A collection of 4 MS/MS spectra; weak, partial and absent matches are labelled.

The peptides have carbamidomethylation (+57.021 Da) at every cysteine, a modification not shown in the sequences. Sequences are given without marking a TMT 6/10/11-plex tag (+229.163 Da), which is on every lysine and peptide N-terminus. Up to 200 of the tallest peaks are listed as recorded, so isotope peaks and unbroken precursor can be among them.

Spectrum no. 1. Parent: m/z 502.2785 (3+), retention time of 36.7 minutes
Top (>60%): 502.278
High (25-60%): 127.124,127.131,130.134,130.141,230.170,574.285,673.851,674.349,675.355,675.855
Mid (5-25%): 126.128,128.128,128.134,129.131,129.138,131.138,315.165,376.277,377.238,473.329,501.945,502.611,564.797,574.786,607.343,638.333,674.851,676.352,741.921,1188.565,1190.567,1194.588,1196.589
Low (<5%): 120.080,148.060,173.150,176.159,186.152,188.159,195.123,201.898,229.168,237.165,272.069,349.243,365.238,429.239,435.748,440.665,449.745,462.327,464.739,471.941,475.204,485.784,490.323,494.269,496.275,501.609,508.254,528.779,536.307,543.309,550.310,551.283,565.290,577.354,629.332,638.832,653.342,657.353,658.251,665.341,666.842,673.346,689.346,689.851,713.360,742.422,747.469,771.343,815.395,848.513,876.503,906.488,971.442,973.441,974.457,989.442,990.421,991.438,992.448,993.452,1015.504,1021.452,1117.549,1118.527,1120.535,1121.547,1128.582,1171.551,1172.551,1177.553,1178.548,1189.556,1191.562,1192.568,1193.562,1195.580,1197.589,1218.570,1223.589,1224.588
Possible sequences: not identified
Measured neutral mass: 1503.814 Da

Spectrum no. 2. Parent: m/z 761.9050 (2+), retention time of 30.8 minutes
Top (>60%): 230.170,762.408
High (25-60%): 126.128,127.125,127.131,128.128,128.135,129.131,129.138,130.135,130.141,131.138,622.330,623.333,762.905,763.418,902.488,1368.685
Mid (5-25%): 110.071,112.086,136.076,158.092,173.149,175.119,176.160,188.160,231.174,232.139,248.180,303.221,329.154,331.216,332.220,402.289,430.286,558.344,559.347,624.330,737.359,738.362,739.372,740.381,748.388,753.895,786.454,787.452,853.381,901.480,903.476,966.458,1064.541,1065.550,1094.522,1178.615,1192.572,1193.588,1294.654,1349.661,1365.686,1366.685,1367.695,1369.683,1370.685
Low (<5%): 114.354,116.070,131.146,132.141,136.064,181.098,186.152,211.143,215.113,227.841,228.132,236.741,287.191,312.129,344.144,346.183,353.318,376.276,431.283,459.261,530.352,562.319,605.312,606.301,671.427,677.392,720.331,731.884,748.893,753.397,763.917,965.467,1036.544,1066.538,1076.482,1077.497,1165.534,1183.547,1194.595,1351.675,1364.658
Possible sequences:
  TVQLDDYLNGR	0.99
Theoretical neutral mass: 1521.7990 Da
Measured neutral mass: 1521.795 Da
Residues whose order the peaks leave open: none
Assigned peaks: [(175.12, "y1 +R"), (232.14, "y2 +G"), (346.18, "y3 +N"), (459.26, "y4 +L"), (622.33, "y5 +Y"), (737.36, "y6 +D"), (965.47, "y8 +LD"), (331.22, "b1 +T"), (430.29, "b2 +V"), (558.34, "b3 +Q"), (671.43, "b4 +L"), (786.45, "b5 +D"), (901.48, "b6 +D"), (1064.54, "b7 +Y"), (158.09, "y1-NH3"), (215.11, "y2-NH3"), (329.15, "y3-NH3"), (720.33, "y6-NH3"), (303.22, "a1"), (402.29, "a2"), (530.35, "a3"), (1036.54, "a7"), (753.40, "precursor-NH3(2+)"), (344.14, "int. LDD"), (112.09, "R-NH3 immonium"), (136.08, "Y immonium"), (230.17, "tag ion"), (126.13, "reporter ion"), (127.13, "reporter ion"), (127.13, "reporter ion"), (128.13, "reporter ion"), (128.14, "reporter ion"), (129.13, "reporter ion"), (129.14, "reporter ion"), (130.14, "reporter ion"), (130.14, "reporter ion"), (131.14, "reporter ion"), (131.15, "reporter ion"), (132.14, "reporter ion isotope"), (231.17, "tag ion isotope"), (332.22, "b1 isotope"), (559.35, "b3 isotope"), (753.90, "precursor-NH3(2+) isotope")]

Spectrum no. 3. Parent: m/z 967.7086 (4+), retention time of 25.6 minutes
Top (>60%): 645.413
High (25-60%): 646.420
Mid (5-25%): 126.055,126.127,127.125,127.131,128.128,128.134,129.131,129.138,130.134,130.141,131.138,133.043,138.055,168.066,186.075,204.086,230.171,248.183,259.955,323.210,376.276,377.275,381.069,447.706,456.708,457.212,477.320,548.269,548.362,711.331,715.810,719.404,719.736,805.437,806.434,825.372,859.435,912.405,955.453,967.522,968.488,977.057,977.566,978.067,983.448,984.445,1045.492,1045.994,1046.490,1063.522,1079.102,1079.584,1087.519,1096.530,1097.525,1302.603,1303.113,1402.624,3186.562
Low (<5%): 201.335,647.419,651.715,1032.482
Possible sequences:
  ASCYNSALGCCSDGKTPSLDAEGSNCPATK selected as M+2	0.90
Theoretical neutral mass: 3864.7995 Da
Protein match: Agrin (AGRN, O00468)
Taxon: Homo sapiens
Measured neutral mass: 3866.805 Da (M+2 peak)
Residues whose order the peaks leave open: A1-C3, G9-K15, T16-E22, G23-N25
Assigned peaks: [(376.28, "y1 +K"), (477.32, "y2 +T"), (548.36, "y3 +A"), (645.41, "y4 +P"), (323.21, "y4(2+)"), (805.44, "y5 +C"), (1063.52, "y8 +GSN"), (548.27, "b3 +ASC"), (711.33, "b4 +Y"), (825.37, "b5 +N"), (912.41, "b6 +S"), (983.45, "b7 +A"), (1096.53, "b8 +L"), (1045.49, "b15(2+)"), (955.45, "a7"), (133.04, "C(cam) immonium"), (230.17, "tag ion"), (126.13, "reporter ion"), (127.13, "reporter ion"), (127.13, "reporter ion"), (128.13, "reporter ion"), (128.13, "reporter ion"), (129.13, "reporter ion"), (129.14, "reporter ion"), (130.13, "reporter ion"), (130.14, "reporter ion"), (131.14, "reporter ion"), (646.42, "y4 isotope"), (647.42, "y4 2nd isotope"), (806.43, "y5 isotope"), (984.45, "b7 isotope"), (1045.99, "b15(2+) isotope"), (1046.49, "b15(2+) 2nd isotope"), (1097.53, "b8 isotope")]

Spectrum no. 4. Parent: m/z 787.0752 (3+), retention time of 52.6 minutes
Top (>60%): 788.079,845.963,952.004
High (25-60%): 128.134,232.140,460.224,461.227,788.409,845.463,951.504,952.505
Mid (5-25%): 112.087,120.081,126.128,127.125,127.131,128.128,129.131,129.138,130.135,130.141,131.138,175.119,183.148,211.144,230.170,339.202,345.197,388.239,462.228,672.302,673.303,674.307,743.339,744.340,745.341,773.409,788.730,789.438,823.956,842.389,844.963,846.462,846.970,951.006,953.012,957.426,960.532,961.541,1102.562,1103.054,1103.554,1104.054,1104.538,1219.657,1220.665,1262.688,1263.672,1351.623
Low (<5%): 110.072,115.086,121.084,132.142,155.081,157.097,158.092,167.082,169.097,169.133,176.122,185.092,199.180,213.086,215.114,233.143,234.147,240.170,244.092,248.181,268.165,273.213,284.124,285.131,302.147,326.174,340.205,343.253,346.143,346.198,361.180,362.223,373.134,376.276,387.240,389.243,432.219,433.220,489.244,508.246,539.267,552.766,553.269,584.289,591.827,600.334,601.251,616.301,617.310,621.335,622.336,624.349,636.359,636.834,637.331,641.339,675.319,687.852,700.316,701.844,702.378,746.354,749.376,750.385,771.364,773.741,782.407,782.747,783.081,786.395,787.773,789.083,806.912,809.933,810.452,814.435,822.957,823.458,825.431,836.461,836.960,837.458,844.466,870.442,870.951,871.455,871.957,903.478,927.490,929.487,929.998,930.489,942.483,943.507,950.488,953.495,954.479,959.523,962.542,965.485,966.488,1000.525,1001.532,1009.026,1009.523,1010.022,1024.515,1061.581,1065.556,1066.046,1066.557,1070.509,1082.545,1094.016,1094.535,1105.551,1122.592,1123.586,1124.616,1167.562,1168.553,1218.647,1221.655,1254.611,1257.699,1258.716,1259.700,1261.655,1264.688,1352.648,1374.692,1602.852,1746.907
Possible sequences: unidentified
Measured neutral mass: 2358.204 Da

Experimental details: The sample was obtained from Homo sapiens. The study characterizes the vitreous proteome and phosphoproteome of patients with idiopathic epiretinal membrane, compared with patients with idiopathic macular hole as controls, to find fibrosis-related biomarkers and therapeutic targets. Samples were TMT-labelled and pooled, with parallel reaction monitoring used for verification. Protein cleavage by trypsin. Run on Orbitrap Exploris 480, fragmented with HCD.